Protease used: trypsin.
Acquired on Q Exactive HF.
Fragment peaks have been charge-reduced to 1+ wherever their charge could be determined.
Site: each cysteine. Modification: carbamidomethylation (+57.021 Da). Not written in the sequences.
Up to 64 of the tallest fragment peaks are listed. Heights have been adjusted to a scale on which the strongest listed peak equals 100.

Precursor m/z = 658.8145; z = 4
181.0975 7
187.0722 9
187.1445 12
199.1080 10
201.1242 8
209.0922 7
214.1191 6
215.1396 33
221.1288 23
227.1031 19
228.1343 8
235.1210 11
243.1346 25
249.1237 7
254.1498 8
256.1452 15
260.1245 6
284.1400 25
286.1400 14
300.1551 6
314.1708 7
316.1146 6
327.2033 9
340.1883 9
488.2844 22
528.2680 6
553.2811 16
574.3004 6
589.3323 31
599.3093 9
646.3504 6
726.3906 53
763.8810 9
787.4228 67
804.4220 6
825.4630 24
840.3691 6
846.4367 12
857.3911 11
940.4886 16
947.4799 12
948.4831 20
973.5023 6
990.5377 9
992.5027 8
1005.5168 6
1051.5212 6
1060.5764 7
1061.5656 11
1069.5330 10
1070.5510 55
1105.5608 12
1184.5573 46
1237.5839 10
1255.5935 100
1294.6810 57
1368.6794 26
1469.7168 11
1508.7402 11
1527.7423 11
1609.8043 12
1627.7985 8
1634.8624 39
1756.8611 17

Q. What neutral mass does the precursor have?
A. 2631.229 Da, calculated as (m/z − 1.00728) × 4.

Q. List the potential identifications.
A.
* LEADVADGSFTGTIADEDVHTALER	secure, 99%

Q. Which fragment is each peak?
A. int(AD) = 187.0722, a2 = 215.1396, int(FT-CO) = 221.1288, b2 = 243.1346, int(FT) = 249.1237, int(TGT) = 260.1245, int(ADV) = 286.1400, int(IAD) = 300.1551, b3 = 314.1708, int(EAD) = 316.1146, y4 = 488.2844, b5 = 528.2680, y5 = 589.3323, b6 = 599.3093, y6 = 726.3906, y14(2+) = 763.8810, y7 = 825.4630, b9-H2O = 840.3691, y8 = 940.4886, y9-H2O = 1051.5212, y9 = 1069.5330, y10 = 1184.5573, y11-H2O = 1237.5839, y11 = 1255.5935, y12 = 1368.6794, y13 = 1469.7168, y14-H2O = 1508.7402, y15 = 1627.7985, y16-H2O = 1756.8611

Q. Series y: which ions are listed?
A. y4, y5, y6, y7, y8, y9, y10, y11, y12, y13, y14 and y15.

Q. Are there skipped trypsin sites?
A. No, none.